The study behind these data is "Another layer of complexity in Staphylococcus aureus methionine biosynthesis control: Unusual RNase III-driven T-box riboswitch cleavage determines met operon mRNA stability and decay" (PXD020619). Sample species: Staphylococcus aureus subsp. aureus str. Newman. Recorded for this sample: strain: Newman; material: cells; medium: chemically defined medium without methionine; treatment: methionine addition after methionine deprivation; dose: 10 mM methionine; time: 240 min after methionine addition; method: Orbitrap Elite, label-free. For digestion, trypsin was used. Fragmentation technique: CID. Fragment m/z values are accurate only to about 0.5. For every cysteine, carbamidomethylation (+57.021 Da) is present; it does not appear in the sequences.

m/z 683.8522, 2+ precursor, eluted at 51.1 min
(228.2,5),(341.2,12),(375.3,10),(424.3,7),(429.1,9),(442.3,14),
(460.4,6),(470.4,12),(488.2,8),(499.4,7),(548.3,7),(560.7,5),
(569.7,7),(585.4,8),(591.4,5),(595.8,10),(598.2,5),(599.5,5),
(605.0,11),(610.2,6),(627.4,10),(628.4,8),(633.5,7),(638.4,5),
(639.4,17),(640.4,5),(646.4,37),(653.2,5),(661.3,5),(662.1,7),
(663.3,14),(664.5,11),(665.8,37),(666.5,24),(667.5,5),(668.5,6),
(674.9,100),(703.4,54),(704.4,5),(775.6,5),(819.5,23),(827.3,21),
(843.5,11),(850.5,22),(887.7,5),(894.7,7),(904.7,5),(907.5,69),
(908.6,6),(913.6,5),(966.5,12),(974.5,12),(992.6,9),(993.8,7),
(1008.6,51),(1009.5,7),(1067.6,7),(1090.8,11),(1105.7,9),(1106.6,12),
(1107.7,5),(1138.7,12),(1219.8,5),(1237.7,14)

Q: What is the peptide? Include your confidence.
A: TGSLTGFGGTINNK - confident

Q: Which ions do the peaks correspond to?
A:
b3-H2O+	228.2
b4-H2O+	341.2
y3+	375.3
b5-H2O+	442.3
b5+	460.4
y4-H2O+	470.4
y4+	488.2
b6-H2O+	499.4
y12-H2O++	595.8
y12++	605.0
y13++	633.5
y6+	646.4
parent-H2O++	674.9
y7+	703.4
y8+	850.5
y9+	907.5
y9+ iso1	908.6
b11-H2O+	974.5
b11+	992.6
y10+	1008.6
y10+ iso1	1009.5
b12+	1106.6
b12+ iso1	1107.7

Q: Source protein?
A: Methylated-DNA--protein-cysteine methyltransferase (NWMN_2447, A0A0H3KF63), residues 137 to 150.

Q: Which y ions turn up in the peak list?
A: y3, y4, y6, y7, y8, y9, y10, y12 and y13.

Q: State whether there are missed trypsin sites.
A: Zero.